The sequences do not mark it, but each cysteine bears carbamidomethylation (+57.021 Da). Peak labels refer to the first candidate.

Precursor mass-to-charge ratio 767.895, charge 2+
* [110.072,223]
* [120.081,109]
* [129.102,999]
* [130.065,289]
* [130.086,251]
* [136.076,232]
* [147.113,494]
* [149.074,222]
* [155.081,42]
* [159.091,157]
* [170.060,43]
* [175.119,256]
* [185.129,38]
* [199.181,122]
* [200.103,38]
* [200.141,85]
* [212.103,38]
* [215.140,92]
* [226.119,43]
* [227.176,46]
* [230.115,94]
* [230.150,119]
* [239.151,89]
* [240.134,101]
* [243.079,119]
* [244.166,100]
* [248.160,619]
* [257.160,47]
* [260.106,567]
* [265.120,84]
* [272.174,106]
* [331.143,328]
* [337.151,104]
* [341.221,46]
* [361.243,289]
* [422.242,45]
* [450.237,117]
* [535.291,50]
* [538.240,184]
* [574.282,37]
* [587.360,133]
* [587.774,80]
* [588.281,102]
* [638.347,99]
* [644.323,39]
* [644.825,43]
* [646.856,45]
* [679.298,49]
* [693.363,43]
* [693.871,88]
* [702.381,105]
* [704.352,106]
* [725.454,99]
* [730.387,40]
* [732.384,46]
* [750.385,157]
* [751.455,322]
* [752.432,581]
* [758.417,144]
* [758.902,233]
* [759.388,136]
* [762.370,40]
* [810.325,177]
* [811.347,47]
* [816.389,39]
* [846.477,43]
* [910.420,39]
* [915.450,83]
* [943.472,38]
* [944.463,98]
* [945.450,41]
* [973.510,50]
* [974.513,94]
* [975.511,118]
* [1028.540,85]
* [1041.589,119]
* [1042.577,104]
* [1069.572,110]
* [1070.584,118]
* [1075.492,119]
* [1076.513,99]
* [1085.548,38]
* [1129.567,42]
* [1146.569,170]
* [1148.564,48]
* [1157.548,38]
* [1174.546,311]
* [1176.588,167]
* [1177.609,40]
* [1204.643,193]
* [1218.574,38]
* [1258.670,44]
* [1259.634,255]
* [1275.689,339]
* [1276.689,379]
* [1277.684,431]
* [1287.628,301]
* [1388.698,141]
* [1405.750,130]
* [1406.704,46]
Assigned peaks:
| m/z | ion |
|---|---|
| 129.102 | y1-18 |
| 248.160 | y2 |
| 260.106 | b2 |
| 147.113 | y1 |
| 1277.684 | y11 M+2 |
| 1276.689 | y11 M+1 |
| 1275.689 | y11 |
| 331.143 | b3 |
| 1174.546 | b10 |
| 1287.628 | b11 |
| 361.243 | y3 |
| 1259.634 | a11 |
| 130.086 | y1-17 |
| 758.902 | prec-18^2+ |
| 136.076 | immonium Y |
| 1204.643 | y10 |
| 538.240 | b9^2+ |
| 810.325 | b6 |
| 1388.698 | b12 |
| 759.388 | prec-17^2+ |
| 1075.492 | b9 |
| 1041.589 | y9 |
| 230.150 | y2-18 |
| 243.079 | b2-17 |
| 702.381 | y12^2+ |
| 588.281 | b10^2+ M+1 |
| 725.454 | y7 |
| 638.347 | y11^2+ |
| 215.140 | internal LT |
| 693.871 | y12-17^2+ |
| 587.774 | b10^2+ |
| 1258.670 | y11-17 |
| 693.363 | y12-18^2+ |
| 644.825 | b11^2+ M+1 |
| 644.323 | b11^2+ |
| 200.103 | internal QA |
Possible identities:
  MQAYCRPPAVLTK: 0.99
Mods: only the fixed ones
Formula: C67H111N19O18S2
Calculated mass: 1533.7796 Da
Share of listed intensity explained: 56%
From protein: ATP-grasp domain-containing protein (A0A7M7QMB8)
Precursor neutral mass: 1533.775 Da

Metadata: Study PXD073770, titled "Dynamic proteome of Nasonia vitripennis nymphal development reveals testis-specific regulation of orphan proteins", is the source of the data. Species of origin: Nasonia vitripennis. Proteomic profiling of heads, legs and testes of Nasonia vitripennis males across four successive pupal stages (white, red-eyed white, bicolor, black nymph), with a focus on testis differentiation. Each tissue and stage was sampled as three independent pools of 64 wasps. The peptides come from proteins digested with trypsin. The mass spectrometer used for acquisition was Q Exactive HF.